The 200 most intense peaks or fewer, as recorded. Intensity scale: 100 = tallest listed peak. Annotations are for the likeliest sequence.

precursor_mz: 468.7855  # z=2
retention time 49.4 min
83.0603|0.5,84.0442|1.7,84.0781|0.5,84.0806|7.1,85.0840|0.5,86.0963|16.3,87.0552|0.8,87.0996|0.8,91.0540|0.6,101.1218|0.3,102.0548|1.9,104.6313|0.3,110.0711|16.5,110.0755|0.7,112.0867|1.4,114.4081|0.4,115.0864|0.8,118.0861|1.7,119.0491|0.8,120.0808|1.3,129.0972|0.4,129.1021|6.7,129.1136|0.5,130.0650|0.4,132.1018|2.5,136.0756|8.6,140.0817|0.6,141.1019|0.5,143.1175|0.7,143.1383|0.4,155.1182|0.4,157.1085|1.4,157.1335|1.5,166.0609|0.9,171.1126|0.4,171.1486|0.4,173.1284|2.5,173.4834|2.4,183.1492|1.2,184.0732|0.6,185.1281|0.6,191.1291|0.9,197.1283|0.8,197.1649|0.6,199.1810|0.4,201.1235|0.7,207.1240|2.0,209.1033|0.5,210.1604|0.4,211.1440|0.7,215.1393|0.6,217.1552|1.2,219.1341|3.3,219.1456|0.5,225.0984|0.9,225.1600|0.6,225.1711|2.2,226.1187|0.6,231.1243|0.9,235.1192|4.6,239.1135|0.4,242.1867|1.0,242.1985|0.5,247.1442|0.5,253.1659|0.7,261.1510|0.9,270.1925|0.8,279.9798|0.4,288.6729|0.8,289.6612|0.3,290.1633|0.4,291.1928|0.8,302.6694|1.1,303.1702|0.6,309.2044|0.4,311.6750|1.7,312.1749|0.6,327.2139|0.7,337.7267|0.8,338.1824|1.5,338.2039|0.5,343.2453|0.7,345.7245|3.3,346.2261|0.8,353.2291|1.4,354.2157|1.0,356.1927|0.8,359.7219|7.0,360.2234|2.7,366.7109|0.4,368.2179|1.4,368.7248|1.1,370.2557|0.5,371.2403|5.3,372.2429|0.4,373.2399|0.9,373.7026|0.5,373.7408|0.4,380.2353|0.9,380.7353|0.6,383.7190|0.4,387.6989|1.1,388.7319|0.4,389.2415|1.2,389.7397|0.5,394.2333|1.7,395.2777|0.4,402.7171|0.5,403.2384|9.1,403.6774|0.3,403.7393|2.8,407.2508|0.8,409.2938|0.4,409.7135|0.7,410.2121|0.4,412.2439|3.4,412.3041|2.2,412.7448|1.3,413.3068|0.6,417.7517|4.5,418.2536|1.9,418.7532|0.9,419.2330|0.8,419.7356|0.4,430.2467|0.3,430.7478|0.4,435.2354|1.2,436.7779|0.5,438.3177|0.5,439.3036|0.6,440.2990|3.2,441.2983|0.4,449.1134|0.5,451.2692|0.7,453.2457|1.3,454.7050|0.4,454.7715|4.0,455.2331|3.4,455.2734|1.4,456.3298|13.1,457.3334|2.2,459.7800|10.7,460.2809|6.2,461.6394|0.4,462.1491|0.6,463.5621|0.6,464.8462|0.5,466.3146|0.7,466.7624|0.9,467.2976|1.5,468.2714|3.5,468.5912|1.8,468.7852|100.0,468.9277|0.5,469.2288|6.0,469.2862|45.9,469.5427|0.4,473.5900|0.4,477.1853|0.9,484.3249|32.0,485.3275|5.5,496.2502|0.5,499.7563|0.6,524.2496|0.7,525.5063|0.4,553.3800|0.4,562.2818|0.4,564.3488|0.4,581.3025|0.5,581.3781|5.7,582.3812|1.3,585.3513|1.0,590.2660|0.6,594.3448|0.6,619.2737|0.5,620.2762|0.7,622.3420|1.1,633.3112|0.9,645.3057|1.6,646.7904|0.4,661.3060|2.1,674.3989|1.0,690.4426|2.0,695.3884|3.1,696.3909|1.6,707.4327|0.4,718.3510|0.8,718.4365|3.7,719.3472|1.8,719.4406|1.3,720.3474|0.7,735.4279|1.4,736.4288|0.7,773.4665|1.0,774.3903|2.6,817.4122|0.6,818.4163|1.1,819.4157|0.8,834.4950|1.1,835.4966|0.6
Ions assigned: y1+ +I (132.1018), y2+ +S (219.1341), y3+ +H (356.1927), y4+ +P (453.2457), b2+ +RL (270.1925), b3+ +T (371.2403), b4+ +L (484.3249), b5+ +P (581.3781), b5++ (291.1928), b6+ +H (718.4365), b6++ (359.7219), b7++ +S (403.2384), y2-H2O+ (201.1235), y3-H2O+ (338.1824), y4-H2O+ (435.2354), b2-NH3+ (253.1659), b3-H2O+ (353.2291), b3-NH3+ (354.2157), b4-H2O+ (466.3146), b5-NH3+ (564.3488), b7-H2O++ (394.2333), a1+ (129.1136), a2+ (242.1985), a3+ (343.2453), a4+ (456.3298), a5+ (553.3800), a6+ (690.4426), precursor-H2O++ (459.7800), precursor++ (468.7852), int. LP-CO (183.1492), int. LT-H2O (197.1283), int. PH-CO (207.1240), int. LP (211.1440), int. LT (215.1393), int. HS (225.0984), int. PH (235.1192), Imm-L/I (86.0963), Imm-H (110.0711), Imm-R-NH3 (112.0867), Imm-L/I isotope (87.0996), b6++ isotope (360.2234), b3+ isotope (372.2429), b7++ isotope (403.7393), a4+ isotope (457.3334), precursor-H2O++ isotope (460.2809), precursor++ isotope (469.2862), b4+ isotope (485.3275), b5+ isotope (582.3812), b6+ isotope (719.4406)
Possible peptides:
1. RLTLPHSI (0.99)
PTMs: none | Elemental formula: C42H73N13O11 | Calculated monoisotopic mass: 935.5553 Da | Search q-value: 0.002 | Source protein: Ribosomal L1 domain-containing protein 1 (RSL1D1, O76021) | Residues: 81-88 | Taxon: Homo sapiens

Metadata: Sample from Homo sapiens. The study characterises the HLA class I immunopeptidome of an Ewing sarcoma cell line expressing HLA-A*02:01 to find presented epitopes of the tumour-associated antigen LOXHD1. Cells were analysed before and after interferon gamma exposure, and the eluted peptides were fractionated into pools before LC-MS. Conditions of this sample: run type: fraction series; strain: SK-N-MC expressing HLA-A*02:01; material: cells; health: Ewing sarcoma; treatment: interferon gamma; dose: 100 IU/mL; time: 24 h; extract: HLA class I peptides (bb7.2 immunoprecipitation); fraction: 10. The experiment did not involve protease digestion of the sample. The spectra come from Orbitrap Fusion, and fragmentation was by HCD.